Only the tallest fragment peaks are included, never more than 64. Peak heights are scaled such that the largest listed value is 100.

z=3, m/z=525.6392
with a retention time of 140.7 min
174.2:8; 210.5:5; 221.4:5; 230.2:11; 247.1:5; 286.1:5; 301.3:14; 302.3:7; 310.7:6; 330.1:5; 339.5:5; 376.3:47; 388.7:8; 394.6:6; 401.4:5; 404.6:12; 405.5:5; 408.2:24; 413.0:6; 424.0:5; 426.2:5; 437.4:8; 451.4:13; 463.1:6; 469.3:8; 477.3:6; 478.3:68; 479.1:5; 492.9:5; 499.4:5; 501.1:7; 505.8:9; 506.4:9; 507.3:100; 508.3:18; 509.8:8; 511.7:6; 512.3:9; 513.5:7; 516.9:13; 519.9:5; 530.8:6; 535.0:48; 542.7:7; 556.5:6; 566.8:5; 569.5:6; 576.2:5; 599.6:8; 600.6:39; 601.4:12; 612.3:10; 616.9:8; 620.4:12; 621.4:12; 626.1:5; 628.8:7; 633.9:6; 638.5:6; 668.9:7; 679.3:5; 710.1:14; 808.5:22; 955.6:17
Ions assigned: 376.3 is y1; 507.3 is y2; 413.0 is y5^2; 638.5 is b4; 808.5 is b6; 955.6 is b7; 478.3 is b7^2; 535.0 is b8^2; 600.6 is b9^2; 404.6 is b6^2 or y5-17^2; 469.3 is y6^2 or b7-18^2; 620.4 is y3 or b4-18; 508.3 is y2+i
Candidate: [TMT6plex]-YSSAIGFLMK[TMT6plex]
How sure: very high
PTMs: a TMT 6/10/11-plex tag on the N-terminus and a TMT 6/10/11-plex tag on K10 | Monoisotopic mass: 1573.8944 Da | Precursor error: +0.9 ppm | Backbone bonds with an ion: 6 of 9 | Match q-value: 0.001 | Source protein: Cell surface hyaluronidase CEMIP2 (CEMIP2, Q9UHN6) | Residues: 895-904 | Neutral mass: 1573.896 Da | Residues the ladder does not order: Y1-A4

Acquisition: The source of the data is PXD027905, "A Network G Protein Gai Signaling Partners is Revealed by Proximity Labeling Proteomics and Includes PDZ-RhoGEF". The sample was obtained from Homo sapiens. The proteins underwent trypsin digestion. Acquired on Orbitrap Fusion with CID. Expect fragment mass errors of up to 0.5 m/z.